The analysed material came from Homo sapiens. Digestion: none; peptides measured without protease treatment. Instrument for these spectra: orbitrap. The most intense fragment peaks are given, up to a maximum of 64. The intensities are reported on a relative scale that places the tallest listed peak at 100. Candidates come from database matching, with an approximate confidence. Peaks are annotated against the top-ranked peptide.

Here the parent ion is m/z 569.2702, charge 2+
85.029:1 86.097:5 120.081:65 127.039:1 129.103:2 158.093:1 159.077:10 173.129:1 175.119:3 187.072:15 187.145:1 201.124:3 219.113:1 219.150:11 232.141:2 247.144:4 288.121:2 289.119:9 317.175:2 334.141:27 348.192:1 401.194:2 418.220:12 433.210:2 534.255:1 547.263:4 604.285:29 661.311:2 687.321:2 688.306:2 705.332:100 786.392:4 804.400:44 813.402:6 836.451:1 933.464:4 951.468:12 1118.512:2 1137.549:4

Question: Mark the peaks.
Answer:
y1 +R 175.12
y2 +G 232.14
y3 +W 418.22
y4 +E 547.26
y5 +G 604.29
y6 +T 705.33
y7 +V 804.40
y8 +F 951.47
b2 +DA 187.07
b3 +F 334.14
b4 +V 433.21
b5 +T 534.26
y1-17 158.09
y3-17 401.19
y6-18 687.32
y6-17 688.31
y7-18 786.39
y8-18 933.46
a2 159.08
internal-VT-28 173.13
internal-VT 201.12
internal-AF 219.11
internal-FV-28 219.15
internal-FV 247.14
internal-TGE 288.12
internal-FVT 348.19
imm F 120.08

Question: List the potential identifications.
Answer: DAFVTGEWGR
Conf.: 0.99

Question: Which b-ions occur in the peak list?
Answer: b2, b3, b4 and b5.

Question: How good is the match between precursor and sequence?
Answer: m/z (calc) = 569.2698; error = +0.7 ppm.

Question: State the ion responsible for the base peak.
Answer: The ion at m/z 705.332 is y6, corresponding to the last 6 residues (TGEWGR), charge 1+.